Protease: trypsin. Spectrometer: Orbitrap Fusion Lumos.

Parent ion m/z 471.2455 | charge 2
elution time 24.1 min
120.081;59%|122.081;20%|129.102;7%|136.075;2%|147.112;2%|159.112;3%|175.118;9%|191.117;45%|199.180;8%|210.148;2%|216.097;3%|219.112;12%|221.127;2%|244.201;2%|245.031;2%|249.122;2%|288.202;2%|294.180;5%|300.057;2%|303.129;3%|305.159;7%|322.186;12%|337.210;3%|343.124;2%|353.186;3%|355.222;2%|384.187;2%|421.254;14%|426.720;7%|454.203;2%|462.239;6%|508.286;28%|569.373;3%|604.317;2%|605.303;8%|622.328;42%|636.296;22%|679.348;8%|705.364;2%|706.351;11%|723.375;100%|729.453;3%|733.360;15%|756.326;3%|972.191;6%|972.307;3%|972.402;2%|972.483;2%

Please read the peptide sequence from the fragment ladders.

At charge 2+, a precursor m/z of 471.2455 gives a neutral mass of 940.476 Da.

The y-ion series, read from the C-terminus, with a start of 19.018 (water plus a proton):
y1 175.118: +156.100 = R
y2 322.186: +147.068 = F
y3 421.254: +99.068 = V
y4 508.286: +87.032 = S
y5 622.328: +114.042 = N
y6 723.375: +101.047 = T
The whole peptide (MH+) lies 218.11 above the last y ion, matching a gap that may be A + F (this step gives no order)

Sequence with mass gaps: [218.11 Da]TNSVFR.

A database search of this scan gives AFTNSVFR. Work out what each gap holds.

218.11 = AF (calculated 218.106)
Whole peptide: calculated 940.477 Da, measured 940.476.

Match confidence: 99%
Peak annotations:
175.12 y1 +R
322.19 y2 +F
421.25 y3 +V
508.29 y4 +S
622.33 y5 +N
723.38 y6 +T
219.11 b2 +AF
305.16 y2-NH3
604.32 y5-H2O
605.30 y5-NH3
705.36 y6-H2O
706.35 y6-NH3
353.19 y6-H2O²⁺
426.72 y7-H2O²⁺
191.12 a2
462.24 parent-H2O²⁺
216.10 internal TN
221.13 internal FT-CO
249.12 internal FT
303.13 internal TNS
120.08 imm. F